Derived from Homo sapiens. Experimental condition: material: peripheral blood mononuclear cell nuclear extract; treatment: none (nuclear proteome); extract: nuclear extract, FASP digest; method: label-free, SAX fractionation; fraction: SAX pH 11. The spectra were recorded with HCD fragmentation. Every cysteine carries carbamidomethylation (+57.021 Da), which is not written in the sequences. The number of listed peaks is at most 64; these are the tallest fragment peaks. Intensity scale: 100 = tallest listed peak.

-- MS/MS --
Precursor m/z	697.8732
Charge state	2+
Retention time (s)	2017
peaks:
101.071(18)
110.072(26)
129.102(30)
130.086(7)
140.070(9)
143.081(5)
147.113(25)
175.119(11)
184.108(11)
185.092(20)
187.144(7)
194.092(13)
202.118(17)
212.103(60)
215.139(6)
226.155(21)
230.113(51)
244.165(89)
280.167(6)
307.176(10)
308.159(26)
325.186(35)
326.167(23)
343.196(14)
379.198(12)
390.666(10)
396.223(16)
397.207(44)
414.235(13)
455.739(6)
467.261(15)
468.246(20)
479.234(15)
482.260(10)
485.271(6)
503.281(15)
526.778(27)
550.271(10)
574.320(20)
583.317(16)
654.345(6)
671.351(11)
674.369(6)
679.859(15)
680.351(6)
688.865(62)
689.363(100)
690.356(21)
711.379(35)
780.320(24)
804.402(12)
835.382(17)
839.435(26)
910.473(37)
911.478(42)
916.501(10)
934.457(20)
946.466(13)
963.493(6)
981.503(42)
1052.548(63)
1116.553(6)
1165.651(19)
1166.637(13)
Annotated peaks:
- 101.07: a1
- 110.07: Imm-H
- 129.10: y1-H2O
- 130.09: y1-NH3
- 143.08: int(AA)
- 147.11: y1
- 187.14: int(TI-CO)
- 202.12: a2
- 212.10: b2-H2O
- 215.14: int(TI)
- 226.16: y2-H2O
- 230.11: b2
- 244.17: y2
- 325.19: b3-H2O
- 326.17: b3-NH3
- 343.20: b3
- 396.22: b4-H2O
- 397.21: b4-NH3
- 414.24: b4
- 455.74: y9^2+
- 467.26: b5-H2O
- 468.25: b5-NH3
- 482.26: b10^2+
- 485.27: b5
- 503.28: y5
- 526.78: y11^2+
- 574.32: y6
- 583.32: y12^2+
- 688.87: precursor-H2O^2+
- 689.36: precursor-NH3^2+
- 711.38: y7
- 804.40: b8-NH3
- 839.44: y8
- 910.47: y9
- 911.48: y9 M+1
- 946.47: b10-NH3
- 963.49: b10
- 981.50: y10
- 1052.55: y11
Proposed peptide: QTIAAAQHAASTPK
Probability correct: 99%
PTMs: none
Error: +0.3 ppm
Share of listed intensity explained: 77%
Backbone bonds with an ion: 11 of 13
Observed mass: 1393.732 Da
Order not fixed by the main ion series: Q1-T2, S11-T12